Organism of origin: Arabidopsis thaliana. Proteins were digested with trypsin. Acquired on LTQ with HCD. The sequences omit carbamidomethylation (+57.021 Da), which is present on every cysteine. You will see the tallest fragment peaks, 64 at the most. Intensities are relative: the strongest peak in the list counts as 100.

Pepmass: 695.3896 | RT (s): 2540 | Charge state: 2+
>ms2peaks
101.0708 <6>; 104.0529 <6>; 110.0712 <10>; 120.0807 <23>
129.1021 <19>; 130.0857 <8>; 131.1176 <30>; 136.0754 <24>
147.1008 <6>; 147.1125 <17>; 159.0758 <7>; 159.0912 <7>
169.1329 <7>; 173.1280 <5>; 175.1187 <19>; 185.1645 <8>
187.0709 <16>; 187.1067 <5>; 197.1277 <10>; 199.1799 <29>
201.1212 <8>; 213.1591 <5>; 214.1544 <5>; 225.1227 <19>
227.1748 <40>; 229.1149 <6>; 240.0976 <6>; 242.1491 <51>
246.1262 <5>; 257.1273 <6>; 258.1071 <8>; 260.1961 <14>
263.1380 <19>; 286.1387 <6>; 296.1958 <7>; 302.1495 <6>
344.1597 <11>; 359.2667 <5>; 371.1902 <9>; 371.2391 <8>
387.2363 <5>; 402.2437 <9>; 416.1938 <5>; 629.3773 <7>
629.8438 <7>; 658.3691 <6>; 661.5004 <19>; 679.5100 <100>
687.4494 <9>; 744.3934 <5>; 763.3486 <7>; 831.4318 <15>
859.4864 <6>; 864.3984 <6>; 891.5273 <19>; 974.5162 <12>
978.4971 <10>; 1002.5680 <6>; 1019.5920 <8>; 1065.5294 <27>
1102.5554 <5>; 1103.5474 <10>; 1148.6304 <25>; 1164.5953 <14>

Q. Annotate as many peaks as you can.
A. 147.1125 -> y1 +K; 260.1961 -> y2 +L; 359.2667 -> y3 +V; 891.5273 -> y8; 1019.5920 -> y9 +Q; 1148.6304 -> y10 +E; 242.1491 -> b2 +LQ; 371.1902 -> b3 +E; 129.1021 -> y1-H2O; 130.0857 -> y1-NH3; 1002.5680 -> y9-NH3; 629.8438 -> y11-H2O^2; 225.1227 -> b2-NH3; 214.1544 -> a2; 101.0708 -> imm Q; 120.0807 -> imm F

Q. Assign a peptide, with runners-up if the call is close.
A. LQEQGFTNLVLK (very high, 99%)

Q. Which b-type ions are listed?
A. b2 and b3.